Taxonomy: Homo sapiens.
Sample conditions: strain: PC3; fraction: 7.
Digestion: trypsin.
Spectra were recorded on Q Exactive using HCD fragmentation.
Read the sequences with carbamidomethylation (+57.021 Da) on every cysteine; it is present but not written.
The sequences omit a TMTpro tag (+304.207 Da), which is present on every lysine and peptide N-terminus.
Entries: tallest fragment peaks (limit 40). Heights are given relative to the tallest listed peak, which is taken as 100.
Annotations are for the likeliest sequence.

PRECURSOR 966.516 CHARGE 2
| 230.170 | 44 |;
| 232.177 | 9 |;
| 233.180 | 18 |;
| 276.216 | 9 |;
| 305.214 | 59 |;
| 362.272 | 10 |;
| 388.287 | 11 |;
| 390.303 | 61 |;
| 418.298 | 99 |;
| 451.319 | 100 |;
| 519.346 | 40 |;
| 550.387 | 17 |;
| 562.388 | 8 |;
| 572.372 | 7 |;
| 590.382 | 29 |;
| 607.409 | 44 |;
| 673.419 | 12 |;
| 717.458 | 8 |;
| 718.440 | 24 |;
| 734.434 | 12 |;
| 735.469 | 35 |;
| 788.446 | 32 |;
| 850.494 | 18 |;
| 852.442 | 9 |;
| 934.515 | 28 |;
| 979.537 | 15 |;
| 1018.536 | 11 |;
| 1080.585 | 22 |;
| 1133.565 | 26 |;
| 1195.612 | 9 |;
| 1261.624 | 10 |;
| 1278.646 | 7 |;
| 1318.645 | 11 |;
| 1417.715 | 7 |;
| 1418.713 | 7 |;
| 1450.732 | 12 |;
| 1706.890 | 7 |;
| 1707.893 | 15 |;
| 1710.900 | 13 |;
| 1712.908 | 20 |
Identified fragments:
mz,ion
451.319,y(1) +K
550.387,y(2) +V
607.409,y(3) +G
735.469,y(4) +Q
850.494,y(5) +D
979.537,y(6) +E
1080.585,y(7) +T
1195.612,y(8) +D
418.298,b(1) +I
519.346,b(2) +T
590.382,b(3) +A
852.442,b(5) +M[Oxidation]D
717.458,y(4)-H2O
718.440,y(4)-NH3
1278.646,y(9)-CH4SO
1450.732,y(11)-CH4SO
572.372,b(3)-H2O
673.419,b(4)-CH4SO
788.446,b(5)-CH4SO
1018.536,b(7)-CH4SO
1133.565,b(8)-CH4SO
1261.624,b(9)-CH4SO
1318.645,b(10)-CH4SO
1417.715,b(11)-CH4SO
390.303,a(1)
562.388,a(3)
934.515,parent-CH4SO²⁺
305.214,cleaved tag
1418.713,b(11)-CH4SO M+1
Best match: ITAM[Oxidation]DTEDQGVK [99%]
Chemical formula: C69[13C]14H140N16[15N]4O29S | Backbone bonds with an ion: 11 of 11 | From protein: Ran-binding protein 3 (RANBP3, Q9H6Z4) | Residues whose order the peaks leave open: none